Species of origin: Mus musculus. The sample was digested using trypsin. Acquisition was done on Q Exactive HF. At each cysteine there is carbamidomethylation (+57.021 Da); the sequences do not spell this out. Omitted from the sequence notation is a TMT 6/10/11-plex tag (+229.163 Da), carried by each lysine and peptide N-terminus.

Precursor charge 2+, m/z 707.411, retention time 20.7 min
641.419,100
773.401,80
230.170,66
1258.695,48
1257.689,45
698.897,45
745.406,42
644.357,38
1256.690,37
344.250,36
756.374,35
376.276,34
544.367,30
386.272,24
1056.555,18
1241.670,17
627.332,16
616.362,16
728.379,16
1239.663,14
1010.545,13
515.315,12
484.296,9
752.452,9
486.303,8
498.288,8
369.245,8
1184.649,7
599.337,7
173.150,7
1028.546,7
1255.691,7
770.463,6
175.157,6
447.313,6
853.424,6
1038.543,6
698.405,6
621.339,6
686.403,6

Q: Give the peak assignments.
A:
376.276 y1 +K
447.313 y2 +A
544.367 y3 +P
641.419 y4 +P
770.463 y5 +E
1028.546 y7 +EE
386.272 b1 +R
515.315 b2 +E
644.357 b3 +E
773.401 b4 +E
1038.543 b7 +PPA
752.452 y5-H2O
1010.545 y7-H2O
498.288 b2-NH3
627.332 b3-NH3
756.374 b4-NH3
853.424 b5-NH3
616.362 a3
745.406 a4
698.405 precursor-H2O(2+)
698.897 precursor-NH3(2+)
230.170 tag ion

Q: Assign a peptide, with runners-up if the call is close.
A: REEEPPAK (almost certain, 99%)

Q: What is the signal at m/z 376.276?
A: The ion y1 gives the peak at m/z 376.276; it corresponds to the last residue (K), charge 1+.

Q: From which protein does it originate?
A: Titin (Ttn, A2ASS6), residues 10557 to 10564.